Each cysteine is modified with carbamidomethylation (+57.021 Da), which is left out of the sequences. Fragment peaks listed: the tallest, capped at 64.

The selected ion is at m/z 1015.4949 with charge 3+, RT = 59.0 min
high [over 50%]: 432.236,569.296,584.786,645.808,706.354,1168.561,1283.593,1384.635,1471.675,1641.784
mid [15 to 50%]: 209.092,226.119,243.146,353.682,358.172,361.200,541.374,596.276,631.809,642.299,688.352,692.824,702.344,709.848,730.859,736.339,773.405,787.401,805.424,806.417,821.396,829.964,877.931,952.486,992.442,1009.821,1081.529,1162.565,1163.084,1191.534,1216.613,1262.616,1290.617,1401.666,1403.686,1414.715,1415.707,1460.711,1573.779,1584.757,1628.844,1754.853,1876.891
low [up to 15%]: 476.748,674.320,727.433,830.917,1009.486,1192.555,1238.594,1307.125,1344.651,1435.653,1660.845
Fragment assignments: 1471.675 = y(12) | 706.354 = y(5) | 569.296 = y(4) | 1283.593 = y(10) | 584.786 = y(9) 2+ | 1168.561 = y(9) | 1384.635 = y(11) | 432.236 = y(3) | 645.808 = b(11) 2+ | 1641.784 = y(14) | 596.276 = b(10) 2+ | 1009.821 = p-NH3 3+ | 730.859 = b(13) 2+ | 1290.617 = b(11) | 787.401 = b(14) 2+ | 1403.686 = b(12) | 952.486 = y(7) | 1876.891 = b(17) | 702.344 = b(12) 2+ | 736.339 = y(12) 2+ | 805.424 = y(6) | 353.682 = y(5) 2+ | 226.119 = b(2)-NH3 | 1191.534 = b(10) | 642.299 = y(10) 2+ | 361.200 = y(2) | 821.396 = y(14) 2+ | 692.824 = y(11) 2+ | 1754.853 = y(15) | 1573.779 = b(14) | 1460.711 = b(13) | 358.172 = b(3) | 1081.529 = y(8) | 877.931 = y(15) 2+ | 1584.757 = y(13) | 1162.565 = y(20) 2+ | 992.442 = b(8) | 1262.616 = a(11) | 243.146 = b(2) | 1401.666 = y(24) 2+ | 1238.594 = b(22) 2+ | 1009.486 = p-H2O 3+ | 1435.653 = b(25) 2+ | 476.748 = y(7) 2+ | 1660.845 = b(15) | 1307.125 = b(23) 2+ | 830.917 = b(15) 2+
Putative peptide: NKDFTDRDAQVLGLSTDSEFVHHAWR
P(correct): 99%
Share of listed intensity explained: 84% | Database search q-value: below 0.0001 | Organism: Myxococcus xanthus | Precursor neutral mass: 3043.463 Da | Order taken from the database: N1-K2, F4-D6, R7-D8, A9-Q10

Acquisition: The biological source of the sample is Myxococcus xanthus DK 1622. Recorded for this sample: strain: DK1622 derivative. Proteins were proteolysed with trypsin. Tandem mass spectra were obtained on Q Exactive.